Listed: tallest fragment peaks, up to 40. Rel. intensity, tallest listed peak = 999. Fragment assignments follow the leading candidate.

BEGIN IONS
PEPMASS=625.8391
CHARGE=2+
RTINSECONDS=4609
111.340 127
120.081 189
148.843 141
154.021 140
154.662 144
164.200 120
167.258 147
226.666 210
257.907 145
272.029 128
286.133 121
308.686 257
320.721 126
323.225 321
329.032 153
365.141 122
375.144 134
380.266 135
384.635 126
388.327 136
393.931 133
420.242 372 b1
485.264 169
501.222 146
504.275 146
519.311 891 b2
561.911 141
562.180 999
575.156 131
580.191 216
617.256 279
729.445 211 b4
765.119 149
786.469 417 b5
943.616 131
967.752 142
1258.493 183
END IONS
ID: (+304.21)-DVPIGAIIC(+45.99)
Confidence in the match: confident, 98%
Also possible: none in contention
Elemental formula: C49[13C]7H96N10[15N]2O15S2
Mass error: -7.9 ppm
Bond coverage: 4 of 8
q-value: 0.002
Source protein: Dihydrolipoyllysine-residue acetyltransferase component of pyruvate dehydrogenase complex, mitochondrial (DLAT, P10515)
Protein positions: 156-164
Precursor neutral mass: 1249.664 Da
Termini: one end was not made by the enzyme
Order not fixed by the main ion series: P3-I4, A6-C9

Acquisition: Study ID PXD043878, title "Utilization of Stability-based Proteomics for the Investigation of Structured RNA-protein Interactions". In terms of species, the sample is from Homo sapiens. Recorded for this sample: strain: LNCaP; material: nuclear lysate. The proteins were cleaved with trypsin. Instrument: Orbitrap Exploris 480; fragmentation: HCD.